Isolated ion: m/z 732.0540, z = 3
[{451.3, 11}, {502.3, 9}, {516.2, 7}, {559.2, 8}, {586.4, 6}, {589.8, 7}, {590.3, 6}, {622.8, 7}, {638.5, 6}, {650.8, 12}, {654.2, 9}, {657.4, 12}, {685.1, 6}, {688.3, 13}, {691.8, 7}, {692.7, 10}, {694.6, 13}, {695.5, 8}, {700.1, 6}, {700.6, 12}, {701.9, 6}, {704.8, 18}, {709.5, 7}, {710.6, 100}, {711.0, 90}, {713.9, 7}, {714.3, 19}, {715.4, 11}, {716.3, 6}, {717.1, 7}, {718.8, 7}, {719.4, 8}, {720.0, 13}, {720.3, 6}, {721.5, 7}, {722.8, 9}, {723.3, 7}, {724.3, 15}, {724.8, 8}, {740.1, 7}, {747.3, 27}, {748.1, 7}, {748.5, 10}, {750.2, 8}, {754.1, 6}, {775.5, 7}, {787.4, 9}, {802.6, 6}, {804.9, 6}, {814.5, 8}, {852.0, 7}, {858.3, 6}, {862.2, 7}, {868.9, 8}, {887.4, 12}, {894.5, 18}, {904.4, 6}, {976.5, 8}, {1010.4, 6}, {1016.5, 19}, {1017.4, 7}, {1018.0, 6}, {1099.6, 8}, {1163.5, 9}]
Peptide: [TMTpro]-TIVEFHM[Oxidation]ETEAQAIVR 99%
Modifications: a TMTpro tag on the N-terminus and oxidation on M7; Share of listed intensity explained: 30%; Bond coverage: 12 of 15; Observed mass: 2193.140 Da; Order not shown by the fragments: T1-I2, V3-E4, I14-V15
Fragment matches:
586.4 → y5
657.4 → y6
887.4 → y8
1016.5 → y9
1163.5 → y10
650.8 → y11(2+)
724.3 → y12(2+)
559.2 → y14(3+)
747.3 → b4
894.5 → b5
516.2 → b6(2+)
589.8 → b7(2+)
654.2 → b8(2+)
704.8 → b9(2+)
804.9 → b11(2+)
868.9 → b12(2+)
904.4 → b13(2+)
1010.4 → b15(2+)
590.3 → a3
719.4 → a4
1017.4 → y9 iso1

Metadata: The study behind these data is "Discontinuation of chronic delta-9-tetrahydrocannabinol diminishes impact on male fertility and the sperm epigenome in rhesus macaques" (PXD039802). The sample was obtained from Macaca mulatta. Recorded for this sample: run type: fraction series; material: seminal fluid; mixed conditions: pre-THC, moderate THC, heavy THC and post-discontinuation samples plus pooled reference. Proteins were subjected to digestion with trypsin. Note that the instrument was Orbitrap Fusion. Expect fragment mass errors of up to 0.5 m/z.